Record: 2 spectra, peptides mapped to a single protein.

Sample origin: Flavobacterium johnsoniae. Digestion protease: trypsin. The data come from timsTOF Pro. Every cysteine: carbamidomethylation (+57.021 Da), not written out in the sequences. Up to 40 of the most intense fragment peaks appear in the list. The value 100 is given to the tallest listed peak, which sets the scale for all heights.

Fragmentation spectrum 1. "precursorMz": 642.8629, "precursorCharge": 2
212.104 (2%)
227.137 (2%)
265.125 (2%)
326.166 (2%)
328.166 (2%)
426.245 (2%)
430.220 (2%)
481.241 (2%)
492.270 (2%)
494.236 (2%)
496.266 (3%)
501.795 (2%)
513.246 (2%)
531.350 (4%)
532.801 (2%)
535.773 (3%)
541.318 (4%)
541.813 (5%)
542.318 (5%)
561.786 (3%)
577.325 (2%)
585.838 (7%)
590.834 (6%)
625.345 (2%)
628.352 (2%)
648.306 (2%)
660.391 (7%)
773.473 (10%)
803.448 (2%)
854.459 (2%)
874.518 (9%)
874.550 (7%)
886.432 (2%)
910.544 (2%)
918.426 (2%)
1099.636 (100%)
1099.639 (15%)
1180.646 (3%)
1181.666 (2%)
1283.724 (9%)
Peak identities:
531.350  y5
660.391  y6 +E
773.473  y7 +I
874.518  y8 +T
501.795  y9++ +Q
1099.636  y10 +P
585.838  y11++ +A
541.318  y10-H2O++
541.813  y10-NH3++
577.325  y11-NH3++
265.125  b3-H2O
494.236  b5-H2O
542.318  y10-NH3++ isotope
Match: NAPQTIELTAVK
Estimated confidence: 0.99

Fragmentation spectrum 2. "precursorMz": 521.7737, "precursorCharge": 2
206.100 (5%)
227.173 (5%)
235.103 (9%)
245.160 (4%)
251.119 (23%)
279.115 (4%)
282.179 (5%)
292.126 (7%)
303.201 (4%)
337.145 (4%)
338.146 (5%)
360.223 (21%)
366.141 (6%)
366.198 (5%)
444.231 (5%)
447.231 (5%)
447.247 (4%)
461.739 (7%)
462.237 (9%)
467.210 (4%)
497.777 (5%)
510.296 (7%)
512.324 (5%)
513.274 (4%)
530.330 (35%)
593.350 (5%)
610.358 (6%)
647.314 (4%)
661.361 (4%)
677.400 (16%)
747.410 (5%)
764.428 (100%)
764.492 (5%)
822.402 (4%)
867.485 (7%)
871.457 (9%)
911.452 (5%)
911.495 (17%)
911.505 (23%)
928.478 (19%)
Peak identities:
303.201  y3 +VGK
360.223  y4 +G
530.330  y6 +GI
677.400  y7 +F
764.428  y8 +S
911.495  y9 +F
279.115  b2 +MF
747.410  y8-NH3
447.247  y9-H2O++
251.119  a2
292.126  internal SFG
Match: MFSFGIGVGK
Estimated confidence: 0.99

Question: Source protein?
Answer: CarboxypepD_reg-like domain-containing protein (SAMN05444388_102348, A0A1M5J1J0).

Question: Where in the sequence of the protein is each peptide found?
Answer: NAPQTIELTAVK (168-179), MFSFGIGVGK (475-484).

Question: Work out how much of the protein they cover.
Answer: 22 of its 587 residues (4%).